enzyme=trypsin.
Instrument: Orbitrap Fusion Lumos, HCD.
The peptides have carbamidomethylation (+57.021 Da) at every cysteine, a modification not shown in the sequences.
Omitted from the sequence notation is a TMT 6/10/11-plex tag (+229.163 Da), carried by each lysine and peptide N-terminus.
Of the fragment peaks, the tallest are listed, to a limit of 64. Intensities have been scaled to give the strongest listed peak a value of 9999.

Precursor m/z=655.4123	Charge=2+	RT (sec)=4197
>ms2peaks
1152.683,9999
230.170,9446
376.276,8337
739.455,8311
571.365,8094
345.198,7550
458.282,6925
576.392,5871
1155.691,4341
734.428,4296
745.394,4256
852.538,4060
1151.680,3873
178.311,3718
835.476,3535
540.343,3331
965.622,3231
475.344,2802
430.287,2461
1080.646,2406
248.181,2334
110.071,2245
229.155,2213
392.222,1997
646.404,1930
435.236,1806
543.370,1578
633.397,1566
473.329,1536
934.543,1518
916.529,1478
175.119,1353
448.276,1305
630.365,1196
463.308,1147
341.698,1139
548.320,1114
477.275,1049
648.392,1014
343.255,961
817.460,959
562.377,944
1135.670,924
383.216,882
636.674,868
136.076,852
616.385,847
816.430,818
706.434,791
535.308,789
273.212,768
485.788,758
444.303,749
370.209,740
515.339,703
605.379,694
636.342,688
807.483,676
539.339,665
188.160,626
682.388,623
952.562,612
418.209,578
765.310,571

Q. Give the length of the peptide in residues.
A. The peptide is 7 residues long.

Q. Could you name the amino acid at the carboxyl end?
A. Residue: lysine (K).

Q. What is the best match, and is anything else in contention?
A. DLLYTVK
How sure: 99%

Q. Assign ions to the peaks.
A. 136.08 (immonium Y); 230.17 (tag ion); 345.20 (b1); 376.28 (y1); 430.29 (a2); 458.28 (b2); 475.34 (y2); 543.37 (a3); 571.37 (b3); 576.39 (y3); 646.40 (precursor-H2O++); 706.43 (a4); 734.43 (b4); 739.46 (y4); 807.48 (a5); 817.46 (b5-H2O); 835.48 (b5); 852.54 (y5); 916.53 (b6-H2O); 934.54 (b6); 965.62 (y6)

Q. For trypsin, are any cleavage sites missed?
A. There are none.